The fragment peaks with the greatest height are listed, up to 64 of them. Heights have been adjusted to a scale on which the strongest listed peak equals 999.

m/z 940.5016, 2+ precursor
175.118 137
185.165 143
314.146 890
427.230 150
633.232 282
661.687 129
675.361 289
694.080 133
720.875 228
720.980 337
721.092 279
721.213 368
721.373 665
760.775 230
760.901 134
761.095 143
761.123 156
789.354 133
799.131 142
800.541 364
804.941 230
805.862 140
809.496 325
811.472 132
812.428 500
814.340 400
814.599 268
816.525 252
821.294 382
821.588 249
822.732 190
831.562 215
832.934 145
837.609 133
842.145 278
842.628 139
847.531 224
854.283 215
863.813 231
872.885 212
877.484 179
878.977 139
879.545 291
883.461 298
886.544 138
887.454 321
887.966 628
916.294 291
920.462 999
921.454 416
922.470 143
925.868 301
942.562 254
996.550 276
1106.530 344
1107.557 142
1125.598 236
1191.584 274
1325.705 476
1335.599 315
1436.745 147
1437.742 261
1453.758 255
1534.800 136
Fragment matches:
- y6, 675.361
- y7 +H, 812.428
- y8 +A, 883.461
- y9 +L, 996.550
- y10 +E, 1125.598
- y12 +SL, 1325.705
- y13 +Q, 1453.758
- b3 +NAQ, 314.146
- b4 +L, 427.230
- y13-NH3, 1436.745
Sequences that fit:
* NAQLQSLELAHADQLTK - 99%
Chemical formula: C80H134N24O28; Precursor mass error: +4.6 ppm; Explained intensity: 20%; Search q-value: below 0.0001

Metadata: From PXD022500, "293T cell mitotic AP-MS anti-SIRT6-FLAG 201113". The origin of the sample is Homo sapiens. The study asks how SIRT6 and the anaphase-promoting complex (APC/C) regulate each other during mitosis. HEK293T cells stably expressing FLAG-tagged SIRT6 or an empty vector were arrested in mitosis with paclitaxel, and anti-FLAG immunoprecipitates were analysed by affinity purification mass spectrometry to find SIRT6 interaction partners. Digestion enzyme: trypsin. Instrument: Q Exactive HF (fragmentation by HCD).